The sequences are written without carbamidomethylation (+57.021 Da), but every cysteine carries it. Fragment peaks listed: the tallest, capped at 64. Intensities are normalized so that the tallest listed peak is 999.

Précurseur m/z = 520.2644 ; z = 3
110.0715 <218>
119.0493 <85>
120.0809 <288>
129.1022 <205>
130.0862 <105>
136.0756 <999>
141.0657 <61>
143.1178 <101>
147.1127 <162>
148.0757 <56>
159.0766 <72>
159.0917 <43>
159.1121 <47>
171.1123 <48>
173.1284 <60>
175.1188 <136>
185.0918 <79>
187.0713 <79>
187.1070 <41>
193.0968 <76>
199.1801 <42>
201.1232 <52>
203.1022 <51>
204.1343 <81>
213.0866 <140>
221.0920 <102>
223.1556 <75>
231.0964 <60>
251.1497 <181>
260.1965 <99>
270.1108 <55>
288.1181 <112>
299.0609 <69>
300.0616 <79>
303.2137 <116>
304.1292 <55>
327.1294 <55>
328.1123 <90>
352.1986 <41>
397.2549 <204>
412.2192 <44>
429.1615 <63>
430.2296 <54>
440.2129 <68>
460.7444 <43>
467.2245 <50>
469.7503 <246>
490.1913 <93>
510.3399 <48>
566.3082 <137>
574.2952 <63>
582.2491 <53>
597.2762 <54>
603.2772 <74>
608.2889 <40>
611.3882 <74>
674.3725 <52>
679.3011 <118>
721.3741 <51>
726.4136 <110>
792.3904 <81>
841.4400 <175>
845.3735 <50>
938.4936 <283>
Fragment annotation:
y1	147.1127
y2	260.1965
y3	397.2549
y4	510.3399
y5	611.3882
y6	726.4136
y7	841.4400
y8	938.4936
y8++	469.7503
b2	221.0920
y1-H2O	129.1022
y1-NH3	130.0862
y7-H2O++	412.2192
y8-H2O++	460.7444
b3-H2O	304.1292
b5-H2O	490.1913
b6-H2O	603.2772
a2	193.0968
GT-H2O internal	141.0657
GL-CO internal	143.1178
GT internal	159.0766
GL internal	171.1123
PD-CO internal	185.0918
EG internal	187.0713
TE-CO internal	203.1022
PD internal	213.0866
IH-CO internal	223.1556
TE internal	231.0964
IH internal	251.1497
GTE-H2O internal	270.1108
GTE internal	288.1181
PDD internal	328.1123
TIH internal	352.1986
PDDT internal	429.1615
DTIH internal	467.2245
PDDTIH internal	679.3011
immonium H	110.0715
immonium Y	136.0756
Hits:
* YGTEGLPDDTIHLK, 99%
Mods: none
Chemical formula: C69H107N17O24
Mass error: +2.5 ppm
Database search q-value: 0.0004
From protein: glutamate synthase (ferredoxin) (GltX, B7GAZ5)
Residues: 1365-1378
Taxon: Phaeodactylum tricornutum
Neutral mass: 1557.771 Da
Stretches of unproven order: Y1-G2, T3-L6

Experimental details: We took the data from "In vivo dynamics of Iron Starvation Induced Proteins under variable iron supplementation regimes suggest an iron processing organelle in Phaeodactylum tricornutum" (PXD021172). Species sampled: Phaeodactylum tricornutum. Sample details: material: cells. Proteins were proteolysed with trypsin. The instrument used was Q Exactive Plus.